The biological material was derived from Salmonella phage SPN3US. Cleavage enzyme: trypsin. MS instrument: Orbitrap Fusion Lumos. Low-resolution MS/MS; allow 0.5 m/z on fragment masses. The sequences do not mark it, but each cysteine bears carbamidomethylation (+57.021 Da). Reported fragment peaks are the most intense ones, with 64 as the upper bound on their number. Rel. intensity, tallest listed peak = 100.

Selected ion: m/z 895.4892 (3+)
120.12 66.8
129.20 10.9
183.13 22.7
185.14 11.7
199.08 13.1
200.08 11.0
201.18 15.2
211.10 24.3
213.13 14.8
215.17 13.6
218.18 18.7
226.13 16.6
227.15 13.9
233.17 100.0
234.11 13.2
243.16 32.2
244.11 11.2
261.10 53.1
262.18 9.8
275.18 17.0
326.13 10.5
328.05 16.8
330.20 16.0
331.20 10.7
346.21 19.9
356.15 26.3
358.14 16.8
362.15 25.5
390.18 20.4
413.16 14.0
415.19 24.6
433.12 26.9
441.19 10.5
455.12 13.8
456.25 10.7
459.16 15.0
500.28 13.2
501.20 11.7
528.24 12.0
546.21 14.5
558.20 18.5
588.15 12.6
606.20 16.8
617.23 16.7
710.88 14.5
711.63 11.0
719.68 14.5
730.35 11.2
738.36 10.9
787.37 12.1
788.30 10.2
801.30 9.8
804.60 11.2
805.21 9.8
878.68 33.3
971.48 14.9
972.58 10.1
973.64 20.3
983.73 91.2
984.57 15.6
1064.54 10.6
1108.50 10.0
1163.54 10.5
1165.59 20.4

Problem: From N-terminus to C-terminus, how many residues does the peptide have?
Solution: It contains 25 residues.

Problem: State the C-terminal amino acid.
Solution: That is lysine (K).

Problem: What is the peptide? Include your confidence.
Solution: FLETDIPLFGICLGHQLLALASGAK
Confidence: near certain, 99%

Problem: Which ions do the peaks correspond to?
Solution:
120.12 → F immonium
218.18 → y2
233.17 → a2
243.16 → b2-H2O
261.10 → b2
275.18 → y3
362.15 → y4
390.18 → b3
415.19 → y5-H2O
433.12 → y5
528.24 → y6-H2O
546.21 → y6
606.20 → b5
617.23 → y7
730.35 → y8
805.21 → y16²⁺
878.68 → y17²⁺
971.48 → y10
972.58 → y10+i
983.73 → y19²⁺
1108.50 → y11
1165.59 → y12

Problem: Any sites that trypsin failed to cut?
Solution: No.

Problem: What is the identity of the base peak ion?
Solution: The ion a2 accounts for m/z 233.17: the first 2 residues (FL), charge 1+, minus CO.

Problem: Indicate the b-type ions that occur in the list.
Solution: b2, b3 and b5.